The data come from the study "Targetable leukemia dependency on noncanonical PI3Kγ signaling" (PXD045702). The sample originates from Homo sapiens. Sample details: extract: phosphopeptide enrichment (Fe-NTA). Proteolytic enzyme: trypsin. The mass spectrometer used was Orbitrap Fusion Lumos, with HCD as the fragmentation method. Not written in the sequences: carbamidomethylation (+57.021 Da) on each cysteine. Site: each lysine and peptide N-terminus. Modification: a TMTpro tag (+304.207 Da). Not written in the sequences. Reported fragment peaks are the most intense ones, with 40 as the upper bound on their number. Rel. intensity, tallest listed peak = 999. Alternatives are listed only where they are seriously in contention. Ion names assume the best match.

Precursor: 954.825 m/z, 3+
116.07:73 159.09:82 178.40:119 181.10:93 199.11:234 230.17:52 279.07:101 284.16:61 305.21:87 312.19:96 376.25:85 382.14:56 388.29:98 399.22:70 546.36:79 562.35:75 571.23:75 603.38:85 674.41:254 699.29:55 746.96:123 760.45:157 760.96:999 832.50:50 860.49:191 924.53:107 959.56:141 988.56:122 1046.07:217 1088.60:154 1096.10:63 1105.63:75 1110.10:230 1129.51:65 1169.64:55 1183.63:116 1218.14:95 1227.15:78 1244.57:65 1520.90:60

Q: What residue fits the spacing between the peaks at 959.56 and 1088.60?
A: Measured gap 129.04 versus residue mass 129.04: a match to glutamate (E).

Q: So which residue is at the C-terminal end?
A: Proline, written P.

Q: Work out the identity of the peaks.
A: 116.07 y1 | 159.09 immonium W | 199.11 y2-98 | 279.07 y2-18 | 305.21 intact tag | 312.19 y3-98 | 376.25 b1 | 382.14 internal-SLT(ph) | 399.22 y4-98 | 546.36 b3 | 562.35 internal-EK | 571.23 internal-PTEQD | 603.38 b4 | 674.41 b5 | 699.29 internal-PTEQDQ | 760.45 internal-EKPT | 760.96 b9^2+ | 832.50 a6 | 860.49 b6 | 924.53 b12^2+ | 959.56 b7 | 988.56 b13^2+ | 1046.07 b14^2+ | 1088.60 b8 | 1110.10 b15^2+ | 1183.63 b16^2+ | 1218.14 b17-18^2+ | 1227.15 b17^2+ | 1244.57 y11-98 | 1520.90 b9

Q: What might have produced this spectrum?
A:
1. AGLGAWVEKPTEQDQFSLT(ph)P: 98%

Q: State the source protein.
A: Double-stranded RNA-specific editase 1 (ADARB1, P78563), residues 722 to 741.

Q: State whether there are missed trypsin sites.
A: Missed cleavages: none.

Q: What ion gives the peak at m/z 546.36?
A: m/z 546.36 is due to b3, that is, the first 3 residues (AGL), charge 1+.